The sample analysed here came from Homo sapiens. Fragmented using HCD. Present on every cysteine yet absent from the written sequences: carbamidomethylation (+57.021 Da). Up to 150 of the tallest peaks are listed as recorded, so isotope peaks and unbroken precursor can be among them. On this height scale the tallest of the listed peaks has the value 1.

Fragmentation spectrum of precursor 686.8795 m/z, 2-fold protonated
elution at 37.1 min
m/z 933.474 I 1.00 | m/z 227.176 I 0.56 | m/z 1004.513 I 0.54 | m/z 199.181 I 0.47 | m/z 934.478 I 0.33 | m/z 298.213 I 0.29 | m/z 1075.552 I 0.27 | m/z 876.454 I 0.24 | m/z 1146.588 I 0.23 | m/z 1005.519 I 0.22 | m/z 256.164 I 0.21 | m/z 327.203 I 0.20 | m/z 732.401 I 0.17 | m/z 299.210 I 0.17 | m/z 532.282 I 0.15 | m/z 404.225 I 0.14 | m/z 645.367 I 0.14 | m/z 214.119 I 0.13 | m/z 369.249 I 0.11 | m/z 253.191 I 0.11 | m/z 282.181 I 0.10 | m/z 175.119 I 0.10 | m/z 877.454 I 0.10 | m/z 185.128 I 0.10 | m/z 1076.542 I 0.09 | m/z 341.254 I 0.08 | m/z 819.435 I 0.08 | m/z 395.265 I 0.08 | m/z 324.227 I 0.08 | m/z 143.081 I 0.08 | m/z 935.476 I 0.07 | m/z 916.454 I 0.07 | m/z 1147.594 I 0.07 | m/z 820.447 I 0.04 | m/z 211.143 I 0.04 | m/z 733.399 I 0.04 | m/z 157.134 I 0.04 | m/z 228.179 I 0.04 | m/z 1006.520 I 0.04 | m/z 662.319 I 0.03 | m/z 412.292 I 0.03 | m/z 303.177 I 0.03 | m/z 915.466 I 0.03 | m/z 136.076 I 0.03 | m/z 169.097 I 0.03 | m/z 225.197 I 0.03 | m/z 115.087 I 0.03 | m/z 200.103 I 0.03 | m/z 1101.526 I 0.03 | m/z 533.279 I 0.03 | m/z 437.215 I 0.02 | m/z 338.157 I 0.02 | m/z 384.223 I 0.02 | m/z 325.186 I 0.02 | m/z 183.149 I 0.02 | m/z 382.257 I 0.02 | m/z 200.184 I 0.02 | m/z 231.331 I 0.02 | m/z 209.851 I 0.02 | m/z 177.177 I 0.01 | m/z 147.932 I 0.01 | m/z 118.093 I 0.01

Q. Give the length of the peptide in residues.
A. It has 14 residues.

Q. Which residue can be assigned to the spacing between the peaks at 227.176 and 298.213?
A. Peak-to-peak difference 71.037; matches alanine (A), residue mass 71.037.

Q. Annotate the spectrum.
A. 175.12 = y1 +R, 303.18 = y2 +Q, 404.23 = y3 +T, 532.28 = y4 +Q, 645.37 = y5 +L, 732.40 = y6 +S, 819.44 = y7 +S, 876.45 = y8 +G, 933.47 = y9 +G, 1004.51 = y10 +A, 1075.55 = y11 +A, 1146.59 = y12 +A, 227.18 = b2 +LL, 298.21 = b3 +A, 369.25 = b4 +A, 915.47 = y9-H2O, 916.45 = y9-NH3, 199.18 = a2, 341.25 = a4, 115.09 = AA-CO internal, 143.08 = AA internal, 157.13 = LA-CO internal, 185.13 = LA internal, 200.10 = AAG internal, 214.12 = AAA internal, 256.16 = LAA internal, 327.20 = LAAA internal, 200.18 = a2 13C, 228.18 = b2 13C, 733.40 = y6 13C, 877.45 = y8 13C, 934.48 = y9 13C, 935.48 = y9 13C2, 1005.52 = y10 13C, 1006.52 = y10 13C2, 1147.59 = y12 13C

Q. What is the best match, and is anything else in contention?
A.
1) LLAAAGGSSLQTQR - 0.99

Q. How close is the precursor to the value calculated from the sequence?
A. With a calculated m/z of 686.8808, the error comes to -1.9 ppm.